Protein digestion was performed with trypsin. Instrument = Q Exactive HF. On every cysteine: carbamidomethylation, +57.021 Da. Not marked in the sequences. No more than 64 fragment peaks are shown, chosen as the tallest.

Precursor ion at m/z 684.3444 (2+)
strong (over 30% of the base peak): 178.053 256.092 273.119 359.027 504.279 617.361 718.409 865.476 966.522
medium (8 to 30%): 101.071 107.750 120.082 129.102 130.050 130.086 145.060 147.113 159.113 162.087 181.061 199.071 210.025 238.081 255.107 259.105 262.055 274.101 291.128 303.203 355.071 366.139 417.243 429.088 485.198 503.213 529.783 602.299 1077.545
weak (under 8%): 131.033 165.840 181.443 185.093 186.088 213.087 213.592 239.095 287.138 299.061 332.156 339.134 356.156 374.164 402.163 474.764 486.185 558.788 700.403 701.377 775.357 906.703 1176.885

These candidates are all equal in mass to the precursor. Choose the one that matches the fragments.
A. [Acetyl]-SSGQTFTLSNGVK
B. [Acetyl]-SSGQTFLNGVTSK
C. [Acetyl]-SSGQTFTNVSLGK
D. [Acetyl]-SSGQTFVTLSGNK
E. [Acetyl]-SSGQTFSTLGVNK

It's A: [Acetyl]-SSGQTFTLSNGVK. b and y ions matched in the spectrum: 12 for A, 8 for B, 9 for C, 8 for D and 9 for E.

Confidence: 99%
Fragment matches:
718.409 → y(7)
966.522 → y(9)
865.476 → y(8)
504.279 → y(5)
273.119 → int SGQ
256.092 → b(3)-H2O
617.361 → y(6)
147.113 → y(1)
199.071 → b(2)-H2O
145.060 → int SG
129.102 → y(1)-H2O
303.203 → y(3)
120.082 → imm. F
255.107 → int SGQ-H2O
485.198 → b(5)-H2O
417.243 → y(4)
130.050 → b(1)
101.071 → imm. Q
274.101 → b(3)
503.213 → b(5)
130.086 → y(1)-NH3
1077.545 → y(10)-NH3
259.105 → int SNG
374.164 → a(4)
186.088 → int GQ
700.403 → y(7)-H2O
474.764 → y(9)-H2O++
486.185 → b(5)-NH3
402.163 → b(4)
701.377 → y(7)-NH3